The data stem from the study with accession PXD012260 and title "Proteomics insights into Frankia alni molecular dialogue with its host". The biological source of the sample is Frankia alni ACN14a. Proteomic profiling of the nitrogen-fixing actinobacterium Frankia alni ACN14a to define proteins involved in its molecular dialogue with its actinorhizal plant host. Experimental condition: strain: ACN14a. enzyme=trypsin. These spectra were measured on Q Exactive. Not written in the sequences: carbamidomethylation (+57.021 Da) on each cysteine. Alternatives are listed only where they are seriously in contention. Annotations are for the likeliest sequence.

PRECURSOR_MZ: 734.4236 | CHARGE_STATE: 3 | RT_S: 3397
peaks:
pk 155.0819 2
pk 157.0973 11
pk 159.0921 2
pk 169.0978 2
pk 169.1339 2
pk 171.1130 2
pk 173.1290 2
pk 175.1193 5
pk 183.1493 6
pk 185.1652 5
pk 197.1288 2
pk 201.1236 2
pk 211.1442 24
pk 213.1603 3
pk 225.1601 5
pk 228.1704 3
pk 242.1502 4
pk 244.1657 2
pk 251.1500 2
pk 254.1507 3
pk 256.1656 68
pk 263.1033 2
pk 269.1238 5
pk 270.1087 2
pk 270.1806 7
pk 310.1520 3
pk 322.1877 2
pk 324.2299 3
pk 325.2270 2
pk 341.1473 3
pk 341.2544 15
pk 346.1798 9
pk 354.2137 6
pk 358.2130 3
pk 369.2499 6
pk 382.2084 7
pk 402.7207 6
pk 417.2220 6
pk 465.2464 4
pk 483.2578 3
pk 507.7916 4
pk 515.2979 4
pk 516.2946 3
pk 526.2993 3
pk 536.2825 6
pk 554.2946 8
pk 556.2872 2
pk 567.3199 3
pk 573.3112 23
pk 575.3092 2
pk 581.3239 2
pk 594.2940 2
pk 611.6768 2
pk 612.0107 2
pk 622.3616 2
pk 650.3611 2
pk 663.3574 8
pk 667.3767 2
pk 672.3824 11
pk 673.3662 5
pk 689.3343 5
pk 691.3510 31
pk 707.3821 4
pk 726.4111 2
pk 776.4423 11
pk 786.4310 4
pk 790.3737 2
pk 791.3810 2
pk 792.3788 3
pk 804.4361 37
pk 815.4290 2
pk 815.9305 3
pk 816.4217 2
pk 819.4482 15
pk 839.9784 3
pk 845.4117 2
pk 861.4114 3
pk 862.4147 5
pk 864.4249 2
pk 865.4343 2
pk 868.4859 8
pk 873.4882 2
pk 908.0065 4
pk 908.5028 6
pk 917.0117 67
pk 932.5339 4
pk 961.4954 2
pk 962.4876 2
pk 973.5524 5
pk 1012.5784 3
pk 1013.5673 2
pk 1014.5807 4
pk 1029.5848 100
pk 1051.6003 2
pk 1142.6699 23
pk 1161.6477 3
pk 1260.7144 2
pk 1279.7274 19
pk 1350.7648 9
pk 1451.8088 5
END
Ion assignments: 155.0819 -> int PG, 157.0973 -> b2, 171.1130 -> int GL, 175.1193 -> y1, 183.1493 -> int LP-CO, 185.1652 -> int VL-CO, 211.1442 -> int LP, 213.1603 -> int VL, 228.1704 -> a3, 251.1500 -> int HL, 256.1656 -> b3, 269.1238 -> int PGGG, 270.1806 -> int GVL, 310.1520 -> int TAH, 322.1877 -> int AHL, 324.2299 -> int LPL, 341.2544 -> a4, 358.2130 -> int PLF, 369.2499 -> b4, 382.2084 -> int PGGGL, 417.2220 -> y4, 483.2578 -> int PGGGLT, 515.2979 -> y10 2+, 516.2946 -> y5, 556.2872 -> y6-NH3, 573.3112 -> y6, 667.3767 -> y13-NH3 2+, 672.3824 -> y7, 726.4111 -> y14 2+, 819.4482 -> y8, 839.9784 -> y17 2+, 868.4859 -> y18 2+, 908.0065 -> y19-H2O 2+, 908.5028 -> y19-NH3 2+, 917.0117 -> y19 2+, 932.5339 -> y9, 973.5524 -> y20 2+, 1014.5807 -> y21-NH3 2+, 1029.5848 -> y10, 1051.6003 -> y22 2+, 1142.6699 -> y11, 1279.7274 -> y12, 1350.7648 -> y13, 1451.8088 -> y14
Match: VGVLPGGGLTAHLPLFVGVGNAR
Reliability: 0.99
Formula: C101H165N29O26
Precursor mass error: +0.4 ppm
Matched intensity: 68%
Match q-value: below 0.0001
Protein match: Enoyl-CoA hydratase/isomerase (FRAAL1641, Q0RQ80)
Position in protein: 148-170
Neutral mass: 2200.249 Da